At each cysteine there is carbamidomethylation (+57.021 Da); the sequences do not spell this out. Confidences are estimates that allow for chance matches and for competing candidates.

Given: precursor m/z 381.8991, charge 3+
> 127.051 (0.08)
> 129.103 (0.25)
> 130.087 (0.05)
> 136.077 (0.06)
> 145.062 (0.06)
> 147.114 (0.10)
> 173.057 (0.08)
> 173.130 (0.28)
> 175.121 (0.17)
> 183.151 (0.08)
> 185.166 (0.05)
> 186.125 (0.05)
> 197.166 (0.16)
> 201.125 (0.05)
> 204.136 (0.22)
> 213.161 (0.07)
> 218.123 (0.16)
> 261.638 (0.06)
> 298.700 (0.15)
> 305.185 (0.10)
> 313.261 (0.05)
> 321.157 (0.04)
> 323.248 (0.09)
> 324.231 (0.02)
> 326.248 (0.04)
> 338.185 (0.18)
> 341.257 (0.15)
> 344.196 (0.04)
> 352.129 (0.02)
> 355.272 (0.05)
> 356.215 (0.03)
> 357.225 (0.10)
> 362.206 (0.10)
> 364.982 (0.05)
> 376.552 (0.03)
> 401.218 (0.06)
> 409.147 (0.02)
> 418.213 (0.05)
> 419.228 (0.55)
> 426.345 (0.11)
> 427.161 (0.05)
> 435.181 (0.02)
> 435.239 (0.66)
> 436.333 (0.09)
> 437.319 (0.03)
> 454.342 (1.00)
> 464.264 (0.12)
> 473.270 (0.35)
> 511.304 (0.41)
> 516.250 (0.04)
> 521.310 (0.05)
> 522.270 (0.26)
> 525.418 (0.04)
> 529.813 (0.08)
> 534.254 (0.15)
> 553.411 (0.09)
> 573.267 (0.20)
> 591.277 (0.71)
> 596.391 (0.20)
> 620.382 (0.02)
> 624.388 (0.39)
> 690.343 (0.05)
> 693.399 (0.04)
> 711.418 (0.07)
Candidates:
1. KLVLVGDGGTGK, probability 99%
Modifications: none | Molecular formula: C50H90N14O16 | Calculated monoisotopic mass: 1142.6659 Da | Bond coverage: 9 of 11 | From protein: GTP-binding nuclear protein Ran (RAN, P62826) | Position in protein: 12-23 | Neutral mass: 1142.675 Da | Residues whose order the peaks leave open: K1-V3
Fragment annotation:
129.103,y1-H2O
130.087,y1-NH3
145.062,int(GD-CO)
147.114,y1
173.057,int(GD)
185.166,int(LV-CO)
186.125,y2-H2O
204.136,y2
213.161,int(LV)
305.185,y3
313.261,a3
323.248,b3-H2O
324.231,b3-NH3
326.248,int(LVL)
341.257,b3
344.196,y4-H2O
362.206,y4
401.218,y5-H2O
419.228,y5
426.345,a4
436.333,b4-H2O
437.319,b4-NH3
454.342,b4
516.250,y6-H2O
525.418,a5
534.254,y6
553.411,b5
573.267,y7-H2O
591.277,y7
690.343,y8

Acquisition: Sampled organism(s): Homo sapiens. Fragmentation was carried out by HCD.